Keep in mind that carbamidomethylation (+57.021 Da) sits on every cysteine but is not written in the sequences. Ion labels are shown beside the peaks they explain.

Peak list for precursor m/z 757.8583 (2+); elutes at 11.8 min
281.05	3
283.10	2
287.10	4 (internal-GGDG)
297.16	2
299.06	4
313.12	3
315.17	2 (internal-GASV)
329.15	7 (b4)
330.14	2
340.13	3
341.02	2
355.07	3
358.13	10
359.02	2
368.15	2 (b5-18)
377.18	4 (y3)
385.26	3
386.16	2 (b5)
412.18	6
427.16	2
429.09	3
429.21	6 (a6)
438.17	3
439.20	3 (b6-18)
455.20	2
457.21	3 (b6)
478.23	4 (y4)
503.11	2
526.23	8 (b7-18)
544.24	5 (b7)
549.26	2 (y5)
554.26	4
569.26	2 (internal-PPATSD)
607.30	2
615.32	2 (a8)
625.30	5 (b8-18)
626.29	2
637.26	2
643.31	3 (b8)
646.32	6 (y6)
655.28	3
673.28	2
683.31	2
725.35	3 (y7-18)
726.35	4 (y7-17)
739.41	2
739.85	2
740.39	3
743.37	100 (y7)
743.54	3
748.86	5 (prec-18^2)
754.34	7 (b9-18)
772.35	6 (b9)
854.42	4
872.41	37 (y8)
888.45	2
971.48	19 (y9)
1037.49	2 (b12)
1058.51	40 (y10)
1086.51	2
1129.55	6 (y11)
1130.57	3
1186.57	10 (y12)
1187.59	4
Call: VGGDGASVEPPATSDR
Confidence: very high, 99%
Also possible: none in contention
Modified residues: none | Elemental formula: C61H99N19O26 | Monoisotopic mass: 1513.7009 Da | Precursor error: +0.8 ppm | Organism: Myxococcus xanthus

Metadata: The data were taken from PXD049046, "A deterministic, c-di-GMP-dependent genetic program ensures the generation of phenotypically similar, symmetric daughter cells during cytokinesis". The material is from Myxococcus xanthus. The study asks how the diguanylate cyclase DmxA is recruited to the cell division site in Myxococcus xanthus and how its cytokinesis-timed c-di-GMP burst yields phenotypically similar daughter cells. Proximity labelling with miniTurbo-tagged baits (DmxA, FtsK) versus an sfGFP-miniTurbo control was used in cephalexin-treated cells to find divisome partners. Protease used: trypsin. Data were collected with HCD fragmentation on Orbitrap Exploris 480.